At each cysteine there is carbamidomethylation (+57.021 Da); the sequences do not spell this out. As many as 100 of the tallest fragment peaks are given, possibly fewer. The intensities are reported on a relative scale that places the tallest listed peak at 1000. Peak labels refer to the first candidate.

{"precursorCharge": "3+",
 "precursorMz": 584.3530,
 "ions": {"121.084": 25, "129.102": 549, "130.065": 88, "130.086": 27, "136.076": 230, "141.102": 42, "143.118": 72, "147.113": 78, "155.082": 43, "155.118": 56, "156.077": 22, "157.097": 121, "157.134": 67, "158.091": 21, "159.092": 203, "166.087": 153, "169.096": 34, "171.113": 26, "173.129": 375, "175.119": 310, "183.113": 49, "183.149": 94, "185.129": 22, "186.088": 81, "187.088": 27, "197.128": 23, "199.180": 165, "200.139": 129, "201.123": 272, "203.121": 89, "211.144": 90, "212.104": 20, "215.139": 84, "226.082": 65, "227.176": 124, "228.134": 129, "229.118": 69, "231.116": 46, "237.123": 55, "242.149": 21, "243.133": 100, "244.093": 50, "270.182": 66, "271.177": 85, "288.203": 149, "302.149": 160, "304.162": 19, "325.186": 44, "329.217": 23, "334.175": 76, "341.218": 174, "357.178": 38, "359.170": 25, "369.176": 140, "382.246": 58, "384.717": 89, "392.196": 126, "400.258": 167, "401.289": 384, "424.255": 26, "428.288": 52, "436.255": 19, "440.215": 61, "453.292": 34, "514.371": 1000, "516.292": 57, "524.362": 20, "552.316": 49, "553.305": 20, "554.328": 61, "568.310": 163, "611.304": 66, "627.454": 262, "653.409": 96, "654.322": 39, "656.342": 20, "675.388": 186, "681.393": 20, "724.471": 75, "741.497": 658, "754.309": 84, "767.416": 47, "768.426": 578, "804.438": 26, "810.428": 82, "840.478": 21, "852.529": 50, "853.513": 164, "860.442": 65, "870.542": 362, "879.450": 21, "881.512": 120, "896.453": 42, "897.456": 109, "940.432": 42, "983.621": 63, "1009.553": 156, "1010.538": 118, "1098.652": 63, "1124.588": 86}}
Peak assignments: y1 +R (175.119) | y2 +L (288.203) | y3 +I (401.289) | y4 +L (514.371) | y5 +I (627.454) | y6 +N (741.497) | y7 +E (870.542) | y8 +L (983.621) | y9 +D (1098.652) | b2 +SL (201.123) | b3 +K (329.217) | b4 +A (400.258) | b6 +PG (554.328) | b8 +VD (768.426) | b8^2 (384.717) | b9 +L (881.512) | b11 +EN (1124.588) | y1-NH3 (158.091) | y2-NH3 (271.177) | y6-NH3 (724.471) | y7-H2O (852.529) | y7-NH3 (853.513) | b2-H2O (183.113) | b4-H2O (382.246) | a2 (173.129) | GV-CO internal (129.102) | AP-CO internal (141.102) | PG internal (155.082) | GV internal (157.097) | AP internal (169.096) | IL-CO internal (199.180) | KA internal (200.139) | LE-CO internal (215.139) | EN-H2O internal (226.082) | IL internal (227.176) | NI internal (228.134) | DL internal (229.118) | LE internal (243.133) | EN internal (244.093) | APGV internal (325.186) | NIL internal (341.218) | LEN internal (357.178) | PGVD internal (369.176) | PGVDLE internal (611.304)
Peptide call: SLKAPGVDLENILILR, probability 99%
Modified residues: none
Elemental formula: C79H139N21O23
Precursor error: +1.1 ppm
Cleavages seen: 13 of 15
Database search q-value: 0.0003
Observed mass: 1750.037 Da
Order taken from the database: S1-L2, P5-G6

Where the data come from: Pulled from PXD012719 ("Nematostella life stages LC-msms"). The sample originates from Nematostella vectensis. The protease here was trypsin. Acquisition was done on Q Exactive. The peak lists were processed by MaxQuant, which moves fragments of known charge to their 1+ m/z.